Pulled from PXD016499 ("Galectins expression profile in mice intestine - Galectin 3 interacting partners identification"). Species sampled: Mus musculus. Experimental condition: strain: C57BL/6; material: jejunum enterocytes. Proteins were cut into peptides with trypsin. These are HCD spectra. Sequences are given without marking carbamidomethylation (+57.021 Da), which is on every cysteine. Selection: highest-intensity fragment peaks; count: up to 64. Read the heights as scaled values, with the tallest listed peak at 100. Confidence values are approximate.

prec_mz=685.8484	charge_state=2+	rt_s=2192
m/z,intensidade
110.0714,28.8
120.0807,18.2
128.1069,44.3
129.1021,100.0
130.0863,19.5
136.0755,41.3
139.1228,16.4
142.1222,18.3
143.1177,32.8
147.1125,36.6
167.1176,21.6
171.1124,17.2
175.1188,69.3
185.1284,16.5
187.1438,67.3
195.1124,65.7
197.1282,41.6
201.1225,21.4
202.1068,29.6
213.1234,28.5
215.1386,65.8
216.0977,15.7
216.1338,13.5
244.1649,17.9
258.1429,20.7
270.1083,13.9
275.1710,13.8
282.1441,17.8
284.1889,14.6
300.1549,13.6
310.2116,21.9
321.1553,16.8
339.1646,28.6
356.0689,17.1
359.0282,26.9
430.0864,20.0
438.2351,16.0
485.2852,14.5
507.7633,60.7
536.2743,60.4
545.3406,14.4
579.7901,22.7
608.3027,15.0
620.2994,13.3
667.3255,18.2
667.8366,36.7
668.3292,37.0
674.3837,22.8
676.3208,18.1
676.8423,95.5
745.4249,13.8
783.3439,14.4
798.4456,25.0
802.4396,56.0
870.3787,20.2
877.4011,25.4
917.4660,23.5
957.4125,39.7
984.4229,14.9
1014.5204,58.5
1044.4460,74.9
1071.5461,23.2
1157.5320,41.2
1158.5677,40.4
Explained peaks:
- 175.1188: y1
- 545.3406: y4
- 674.3837: y5
- 745.4249: y6
- 802.4396: y7
- 917.4660: y8
- 1014.5204: y9
- 507.7633: y9^2+
- 1071.5461: y10
- 536.2743: y10^2+
- 1158.5677: y11
- 579.7901: y11^2+
- 608.3027: y12^2+
- 213.1234: b2
- 300.1549: b3
- 195.1124: b2-H2O
- 282.1441: b3-H2O
- 339.1646: b4-H2O
- 128.1069: a1
- 185.1284: a2
- 676.8423: parent-H2O^2+
- 270.1083: GPD internal
Peptide matches:
1. [Acetyl]-LGSGPDGAEEIKR	good
Molecular formula: C57H95N17O22
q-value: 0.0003
Order taken from the database: E10-K12